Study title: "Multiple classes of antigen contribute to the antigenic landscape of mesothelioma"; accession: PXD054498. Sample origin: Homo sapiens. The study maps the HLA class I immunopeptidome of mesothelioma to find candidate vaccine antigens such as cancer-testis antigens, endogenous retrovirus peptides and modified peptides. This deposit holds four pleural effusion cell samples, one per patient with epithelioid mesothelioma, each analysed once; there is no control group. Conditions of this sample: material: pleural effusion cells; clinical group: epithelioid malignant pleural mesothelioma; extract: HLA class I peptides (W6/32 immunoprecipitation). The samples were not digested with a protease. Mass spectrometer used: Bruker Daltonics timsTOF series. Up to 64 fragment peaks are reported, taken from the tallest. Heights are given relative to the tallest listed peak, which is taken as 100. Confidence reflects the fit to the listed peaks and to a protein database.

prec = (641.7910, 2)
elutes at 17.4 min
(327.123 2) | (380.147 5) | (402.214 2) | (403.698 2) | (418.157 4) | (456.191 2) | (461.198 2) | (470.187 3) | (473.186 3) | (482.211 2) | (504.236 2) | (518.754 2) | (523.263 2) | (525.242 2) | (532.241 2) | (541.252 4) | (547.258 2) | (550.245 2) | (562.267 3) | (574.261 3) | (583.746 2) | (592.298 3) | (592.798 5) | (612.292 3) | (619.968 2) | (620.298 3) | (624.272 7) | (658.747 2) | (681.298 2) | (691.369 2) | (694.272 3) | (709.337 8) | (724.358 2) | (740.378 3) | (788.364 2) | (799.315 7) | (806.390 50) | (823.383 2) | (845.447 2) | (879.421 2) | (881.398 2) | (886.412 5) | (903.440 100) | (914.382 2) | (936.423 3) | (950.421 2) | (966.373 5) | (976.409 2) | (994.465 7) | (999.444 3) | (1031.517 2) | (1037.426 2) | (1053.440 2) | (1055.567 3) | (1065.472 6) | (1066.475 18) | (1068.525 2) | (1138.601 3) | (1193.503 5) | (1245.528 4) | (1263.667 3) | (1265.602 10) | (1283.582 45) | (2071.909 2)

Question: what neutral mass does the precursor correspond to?
Subtract 1.00728 from the m/z and multiply the result by 2: 1281.567 Da.

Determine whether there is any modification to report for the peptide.
No modifications to list.

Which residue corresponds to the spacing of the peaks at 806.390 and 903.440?
A residue mass of 97.053, that of proline (P), matches the observed gap of 97.050.

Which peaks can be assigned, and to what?
y4: 562.27
y5: 709.34
y6: 806.39
y6^2: 403.70
y7: 903.44
b3: 380.15
y6-18: 788.36
y7-17: 886.41
y8-17^2: 525.24

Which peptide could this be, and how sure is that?
SEYPPFSHRY
Chance of being right: 0.99

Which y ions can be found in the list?
y4, y5, y6 and y7.

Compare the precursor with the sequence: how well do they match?
Calculated m/z 641.7962 implies an error of -8.1 ppm.